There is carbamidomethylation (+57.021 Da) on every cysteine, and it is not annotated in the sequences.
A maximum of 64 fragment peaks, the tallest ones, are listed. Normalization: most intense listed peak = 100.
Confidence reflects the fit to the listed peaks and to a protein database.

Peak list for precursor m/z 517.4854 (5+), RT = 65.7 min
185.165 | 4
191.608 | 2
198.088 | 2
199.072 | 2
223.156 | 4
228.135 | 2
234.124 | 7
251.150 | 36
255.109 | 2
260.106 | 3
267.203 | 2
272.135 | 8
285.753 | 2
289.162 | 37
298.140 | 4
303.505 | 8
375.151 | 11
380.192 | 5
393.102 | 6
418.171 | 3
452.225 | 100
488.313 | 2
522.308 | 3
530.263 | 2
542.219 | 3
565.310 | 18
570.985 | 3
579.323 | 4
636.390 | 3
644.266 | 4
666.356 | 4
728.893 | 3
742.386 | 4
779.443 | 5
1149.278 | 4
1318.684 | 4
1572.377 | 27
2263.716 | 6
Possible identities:
1. IHEYKRQLLNCLHVITLYNR: 0.90
Modifications: only the fixed ones; Molecular formula: C116H187N35O30S; Monoisotopic mass: 2582.3904 Da; Precursor error: +0.1 ppm; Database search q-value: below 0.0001
What each peak is: 452.225 [y3], 289.162 [y2], 251.150 [b2], 565.310 [y4], 272.135 [b4 2+], 380.192 [b3], 779.443 [y6], 223.156 [a2], 666.356 [y5], 228.135 [int LN]

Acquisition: Source organism: Schistosoma mansoni. Conditions of this sample: material: esophageal fragment; time: adult, 45 days after mouse infection. Digestion protease: trypsin.